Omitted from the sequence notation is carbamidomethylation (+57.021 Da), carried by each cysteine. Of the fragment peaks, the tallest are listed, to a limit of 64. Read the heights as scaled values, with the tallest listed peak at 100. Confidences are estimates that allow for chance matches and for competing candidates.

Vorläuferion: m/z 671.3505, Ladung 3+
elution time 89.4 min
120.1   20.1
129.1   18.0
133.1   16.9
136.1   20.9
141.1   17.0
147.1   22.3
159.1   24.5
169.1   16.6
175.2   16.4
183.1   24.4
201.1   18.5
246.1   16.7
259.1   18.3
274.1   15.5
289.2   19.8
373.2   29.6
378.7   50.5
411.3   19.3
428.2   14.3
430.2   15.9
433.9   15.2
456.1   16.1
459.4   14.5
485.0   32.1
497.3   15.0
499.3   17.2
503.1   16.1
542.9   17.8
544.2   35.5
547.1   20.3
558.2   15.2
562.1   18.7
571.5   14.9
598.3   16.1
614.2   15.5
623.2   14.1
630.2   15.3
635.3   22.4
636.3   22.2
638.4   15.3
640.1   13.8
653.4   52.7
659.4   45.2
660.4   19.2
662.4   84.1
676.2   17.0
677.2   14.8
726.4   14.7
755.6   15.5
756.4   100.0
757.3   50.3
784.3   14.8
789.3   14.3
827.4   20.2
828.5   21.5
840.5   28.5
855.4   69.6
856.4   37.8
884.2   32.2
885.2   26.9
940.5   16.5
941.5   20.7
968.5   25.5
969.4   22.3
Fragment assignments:
120.1 imm F
175.2 y1
246.1 y2
378.7 b6++ or y7++
428.2 b7++
430.2 y4
485.0 b8++
544.2 y5
659.4 y6 or b5
756.4 y7 or b6
840.5 b14++
855.4 b7
856.4 b7 M+1
884.2 b15++ or y8
968.5 b8
Leading candidate: LRELFPVLCQPDNPSAR - 99%
Theoretical neutral mass: 2011.0309 Da | Error: -0.6 ppm | Intensity explained: 35% | Bond coverage: 7 of 16 | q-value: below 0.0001 | Protein: ATP-dependent RNA helicase DHX8 (Dhx8, A2A4P0) | Protein's organism: Mus musculus | Measured neutral mass: 2011.030 Da | Order not fixed by the main ion series: L1-V7, C9-D12

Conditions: The sample was prepared from Mus musculus. The study asks how the piRNA-guided protein MIWI2 directs de novo DNA methylation of young transposable elements in male foetal germ cells. Anti-HA affinity purifications from foetal testes of mice carrying HA-tagged SPOCD1 were compared with the same purification from wild-type testes to find SPOCD1-associated proteins, with lysates treated with benzonase. The proteins had been digested by trypsin. Instrument: Orbitrap Fusion Lumos (fragmentation by HCD). Fragments were measured at unit resolution, so match them within 0.5 m/z.